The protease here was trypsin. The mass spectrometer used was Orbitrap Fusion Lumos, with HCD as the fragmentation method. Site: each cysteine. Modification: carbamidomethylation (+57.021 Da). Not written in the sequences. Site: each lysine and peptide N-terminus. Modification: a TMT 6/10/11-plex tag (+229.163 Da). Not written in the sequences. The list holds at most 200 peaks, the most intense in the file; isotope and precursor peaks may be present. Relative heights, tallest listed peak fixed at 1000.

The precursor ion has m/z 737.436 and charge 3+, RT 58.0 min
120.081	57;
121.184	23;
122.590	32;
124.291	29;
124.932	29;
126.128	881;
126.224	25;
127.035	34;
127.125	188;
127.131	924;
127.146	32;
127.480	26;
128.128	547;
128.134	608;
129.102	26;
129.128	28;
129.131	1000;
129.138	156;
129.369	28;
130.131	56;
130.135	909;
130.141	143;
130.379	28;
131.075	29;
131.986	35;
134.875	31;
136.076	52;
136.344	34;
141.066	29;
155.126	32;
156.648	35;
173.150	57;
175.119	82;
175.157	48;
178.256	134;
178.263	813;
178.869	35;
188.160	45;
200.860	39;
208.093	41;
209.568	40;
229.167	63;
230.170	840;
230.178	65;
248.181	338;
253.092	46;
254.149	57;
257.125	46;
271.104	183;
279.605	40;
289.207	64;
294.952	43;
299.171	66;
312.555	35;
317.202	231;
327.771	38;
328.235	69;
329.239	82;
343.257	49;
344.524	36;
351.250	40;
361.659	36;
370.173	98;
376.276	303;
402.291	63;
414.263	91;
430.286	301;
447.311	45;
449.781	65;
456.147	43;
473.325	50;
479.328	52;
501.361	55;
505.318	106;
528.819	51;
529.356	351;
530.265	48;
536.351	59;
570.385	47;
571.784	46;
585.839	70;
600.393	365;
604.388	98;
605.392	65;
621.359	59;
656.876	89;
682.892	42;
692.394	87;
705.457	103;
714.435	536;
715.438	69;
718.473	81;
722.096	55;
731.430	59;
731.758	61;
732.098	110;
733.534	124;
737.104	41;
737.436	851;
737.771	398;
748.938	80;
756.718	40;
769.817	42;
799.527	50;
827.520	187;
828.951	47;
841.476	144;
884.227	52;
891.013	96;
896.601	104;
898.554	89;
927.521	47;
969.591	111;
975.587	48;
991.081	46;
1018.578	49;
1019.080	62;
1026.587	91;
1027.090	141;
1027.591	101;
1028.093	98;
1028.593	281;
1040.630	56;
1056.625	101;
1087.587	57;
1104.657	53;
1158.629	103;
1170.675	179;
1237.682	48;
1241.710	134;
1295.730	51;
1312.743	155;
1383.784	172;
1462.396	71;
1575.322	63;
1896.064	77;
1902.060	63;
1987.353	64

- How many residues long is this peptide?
  14 residues.

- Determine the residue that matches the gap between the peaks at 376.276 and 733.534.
  The observed gap, 357.258, agrees with the residue mass of lysine (K) with a TMT 6/10/11-plex tag, 357.258.

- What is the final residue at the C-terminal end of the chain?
  K = lysine.

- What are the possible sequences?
  SLVANLAAANCYKK [firm]

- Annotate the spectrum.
  126.13  reporter ion
127.13  reporter ion
127.13  reporter ion
128.13  reporter ion
128.13  reporter ion
129.13  reporter ion
129.13  reporter ion
129.14  reporter ion
130.13  reporter ion
130.14  reporter ion
130.14  reporter ion
136.08  imm Y
230.17  whole tag
257.13  AAN internal
289.21  a1
299.17  ANL internal
317.20  b1
376.28  y1
402.29  a2
430.29  b2
501.36  a3
528.82  y4++
529.36  b3
585.84  y5++
600.39  b4
621.36  y6++
656.88  y7++
692.39  y8++
714.44  b5
715.44  b5 13C
731.43  precursor-H2O+++
731.76  precursor-H2O+++ 13C
732.10  precursor-H2O+++ 13C2
733.53  y2
737.44  precursor+++
737.77  precursor+++ 13C
748.94  y9++
799.53  a6
827.52  b6
841.48  y11++
891.01  y12++
896.60  y3
898.55  b7
969.59  b8
1040.63  b9
1056.63  y4
1170.68  y5
1241.71  y6
1295.73  y7-NH3
1312.74  y7
1383.78  y8

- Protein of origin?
  Adenosine kinase (ADK, P55262), residues 149 to 162 (other genes whose proteins hold it: 1).

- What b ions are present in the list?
  b1, b2, b3, b4, b5, b6, b7, b8 and b9.